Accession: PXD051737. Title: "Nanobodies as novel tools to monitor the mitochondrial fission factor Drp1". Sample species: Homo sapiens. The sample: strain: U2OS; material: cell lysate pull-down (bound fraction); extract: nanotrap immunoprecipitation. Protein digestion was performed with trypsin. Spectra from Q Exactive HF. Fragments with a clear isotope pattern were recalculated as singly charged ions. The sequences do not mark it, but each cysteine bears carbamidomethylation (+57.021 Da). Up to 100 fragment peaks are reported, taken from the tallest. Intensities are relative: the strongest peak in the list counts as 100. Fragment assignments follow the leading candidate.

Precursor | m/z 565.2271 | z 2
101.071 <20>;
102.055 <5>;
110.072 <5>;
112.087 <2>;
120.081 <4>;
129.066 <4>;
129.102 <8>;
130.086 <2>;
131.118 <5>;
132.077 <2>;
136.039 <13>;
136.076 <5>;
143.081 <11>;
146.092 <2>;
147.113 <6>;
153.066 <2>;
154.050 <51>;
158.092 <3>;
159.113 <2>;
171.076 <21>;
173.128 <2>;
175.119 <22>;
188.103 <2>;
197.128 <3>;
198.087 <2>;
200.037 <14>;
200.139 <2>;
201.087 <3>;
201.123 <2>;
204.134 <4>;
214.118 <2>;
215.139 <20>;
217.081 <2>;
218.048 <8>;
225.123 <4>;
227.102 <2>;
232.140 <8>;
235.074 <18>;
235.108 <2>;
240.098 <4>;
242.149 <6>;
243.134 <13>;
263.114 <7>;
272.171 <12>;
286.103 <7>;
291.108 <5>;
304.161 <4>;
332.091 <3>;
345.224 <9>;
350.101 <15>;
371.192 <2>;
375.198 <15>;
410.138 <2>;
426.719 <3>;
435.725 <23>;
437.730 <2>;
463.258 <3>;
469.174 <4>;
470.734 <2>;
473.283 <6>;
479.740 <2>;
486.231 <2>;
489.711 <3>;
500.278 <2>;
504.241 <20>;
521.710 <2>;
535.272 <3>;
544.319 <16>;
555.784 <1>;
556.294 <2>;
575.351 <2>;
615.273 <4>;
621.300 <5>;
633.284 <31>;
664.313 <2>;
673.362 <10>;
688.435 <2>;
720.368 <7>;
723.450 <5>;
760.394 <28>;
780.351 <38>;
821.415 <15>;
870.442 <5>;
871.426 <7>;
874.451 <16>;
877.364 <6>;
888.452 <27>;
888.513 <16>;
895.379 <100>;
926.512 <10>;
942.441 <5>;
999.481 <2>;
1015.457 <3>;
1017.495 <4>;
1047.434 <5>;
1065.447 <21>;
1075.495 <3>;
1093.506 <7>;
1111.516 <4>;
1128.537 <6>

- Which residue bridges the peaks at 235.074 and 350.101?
  The interval measures 115.027 and matches aspartate (D), residue mass 115.027.

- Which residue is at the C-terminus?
  Arginine, written R.

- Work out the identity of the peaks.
  102.055 (imm. E), 112.087 (imm. R-NH3), 120.081 (imm. F), 158.092 (y1-NH3), 171.076 (b2-CH4SO), 175.119 (y1), 235.074 (b2), 286.103 (b3-CH4SO), 304.161 (y2), 332.091 (b3-H2O), 350.101 (b3), 375.198 (y3), 410.138 (int(M(ox)DF)), 486.231 (y4-H2O), 489.711 (y8-CH4SO²⁺), 504.241 (y4), 521.710 (y8²⁺), 615.273 (y5-H2O), 633.284 (y5), 780.351 (y6), 877.364 (y7-H2O), 895.379 (y7)

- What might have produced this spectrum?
  SM(ox)DFEEAER (near certain)

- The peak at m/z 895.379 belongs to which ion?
  The peak at m/z 895.379 is y7: the last 7 residues (DFEEAER), charge 1+.

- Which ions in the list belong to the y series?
  y1, y2, y3, y4, y5, y6, y7 and y8.

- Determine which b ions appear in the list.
  b2 and b3.

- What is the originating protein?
  Thioredoxin-like protein 1 (TXNL1, O43396), residues 203 to 211.